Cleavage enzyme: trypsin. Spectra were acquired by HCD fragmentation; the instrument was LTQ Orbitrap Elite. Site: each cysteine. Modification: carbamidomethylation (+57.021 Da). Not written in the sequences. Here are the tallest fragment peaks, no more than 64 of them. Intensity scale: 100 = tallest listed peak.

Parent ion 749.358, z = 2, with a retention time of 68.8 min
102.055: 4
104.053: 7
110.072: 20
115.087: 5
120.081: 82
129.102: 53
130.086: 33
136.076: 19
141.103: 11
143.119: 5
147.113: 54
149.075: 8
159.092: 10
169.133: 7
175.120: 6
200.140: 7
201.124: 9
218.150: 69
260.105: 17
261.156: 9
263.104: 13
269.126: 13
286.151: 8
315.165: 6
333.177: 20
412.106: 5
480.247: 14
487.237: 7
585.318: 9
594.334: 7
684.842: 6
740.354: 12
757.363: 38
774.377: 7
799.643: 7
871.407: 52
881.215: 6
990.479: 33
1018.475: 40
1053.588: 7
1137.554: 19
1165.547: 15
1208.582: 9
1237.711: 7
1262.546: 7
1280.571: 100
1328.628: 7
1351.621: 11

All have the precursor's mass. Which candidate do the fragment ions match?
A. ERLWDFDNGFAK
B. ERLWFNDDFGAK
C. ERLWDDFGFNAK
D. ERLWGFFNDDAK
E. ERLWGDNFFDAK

Candidate E: ERLWGDNFFDAK.

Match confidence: 99%
Peak annotations: 102.055: a_1; 120.081: immonium F; 129.102: y_1-H2O; 130.086: y_1-NH3; 147.113: y_1; 159.092: immonium W; 200.140: y_2-H2O; 201.124: y_2-NH3; 218.150: y_2; 263.104: int FD; 269.126: b_2-NH3; 286.151: b_2; 315.165: y_3-H2O; 333.177: y_3; 480.247: y_4; 585.318: b_4; 684.842: y_11++; 740.354: parent-H2O++; 757.363: b_6; 871.407: b_7; 990.479: a_8; 1018.475: b_8; 1137.554: a_9; 1165.547: b_9; 1280.571: b_10; 1351.621: b_11